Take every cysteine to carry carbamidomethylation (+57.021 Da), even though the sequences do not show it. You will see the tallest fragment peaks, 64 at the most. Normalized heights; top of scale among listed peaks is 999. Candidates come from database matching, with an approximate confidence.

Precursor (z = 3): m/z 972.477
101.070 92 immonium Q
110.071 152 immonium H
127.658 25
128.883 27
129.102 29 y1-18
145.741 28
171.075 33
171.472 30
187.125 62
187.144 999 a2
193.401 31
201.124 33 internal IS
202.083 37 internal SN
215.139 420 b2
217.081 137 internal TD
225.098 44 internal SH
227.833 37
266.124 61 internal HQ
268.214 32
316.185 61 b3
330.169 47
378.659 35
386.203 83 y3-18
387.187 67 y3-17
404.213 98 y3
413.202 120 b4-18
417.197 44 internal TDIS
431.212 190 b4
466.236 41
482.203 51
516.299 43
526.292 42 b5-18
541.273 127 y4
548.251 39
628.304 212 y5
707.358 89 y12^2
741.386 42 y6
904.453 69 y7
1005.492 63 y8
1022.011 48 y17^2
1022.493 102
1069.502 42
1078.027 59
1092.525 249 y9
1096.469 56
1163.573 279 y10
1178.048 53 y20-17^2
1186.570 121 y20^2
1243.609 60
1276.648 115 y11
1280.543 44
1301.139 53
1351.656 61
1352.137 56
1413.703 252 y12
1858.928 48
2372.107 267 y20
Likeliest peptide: TLTDISNQWDNTLHLASTYLSHQEK
Estimated confidence: 99%
Alternatives: none close
Chemical formula: C127H195N35O44 | Backbone bonds with an ion: 15 of 24 | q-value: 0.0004 | Measured neutral mass: 2914.409 Da | Residues whose order the peaks leave open: T1-L2, S6-Q8, W9-L13, Q23-K25

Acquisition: The proteins were cleaved with trypsin. MS instrument: Orbitrap Fusion Lumos.